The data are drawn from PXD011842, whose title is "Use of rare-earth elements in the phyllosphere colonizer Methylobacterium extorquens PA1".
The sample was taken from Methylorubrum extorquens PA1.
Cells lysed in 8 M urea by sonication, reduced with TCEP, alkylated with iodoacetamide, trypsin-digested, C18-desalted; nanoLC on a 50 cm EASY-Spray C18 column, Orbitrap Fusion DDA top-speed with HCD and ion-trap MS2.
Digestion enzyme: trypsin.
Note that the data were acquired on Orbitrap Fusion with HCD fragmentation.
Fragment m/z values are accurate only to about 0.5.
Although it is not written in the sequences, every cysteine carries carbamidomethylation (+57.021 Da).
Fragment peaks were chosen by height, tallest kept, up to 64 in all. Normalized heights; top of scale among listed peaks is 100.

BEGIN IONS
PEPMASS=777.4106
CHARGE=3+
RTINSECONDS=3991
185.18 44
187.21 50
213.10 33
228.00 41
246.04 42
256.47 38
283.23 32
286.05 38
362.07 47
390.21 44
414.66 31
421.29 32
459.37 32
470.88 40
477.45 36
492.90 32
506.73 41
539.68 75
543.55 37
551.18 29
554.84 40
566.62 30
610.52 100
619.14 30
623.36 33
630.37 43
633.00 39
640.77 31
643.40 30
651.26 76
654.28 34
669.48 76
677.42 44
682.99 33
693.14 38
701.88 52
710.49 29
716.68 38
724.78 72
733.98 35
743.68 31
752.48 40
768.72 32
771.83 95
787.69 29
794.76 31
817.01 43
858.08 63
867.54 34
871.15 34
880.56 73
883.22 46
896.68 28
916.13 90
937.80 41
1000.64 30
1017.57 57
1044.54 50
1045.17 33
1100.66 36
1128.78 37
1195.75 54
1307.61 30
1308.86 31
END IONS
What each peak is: b12^2+ 551.18, y6 610.52, b14^2+ 651.26, y15^2+ 716.68, y18^2+ 880.56, b19^2+ 896.68, b12 1100.66
Sequence: SAIEAVEKAGGSVTTTFAAGVAHR
Est. probability: 0.80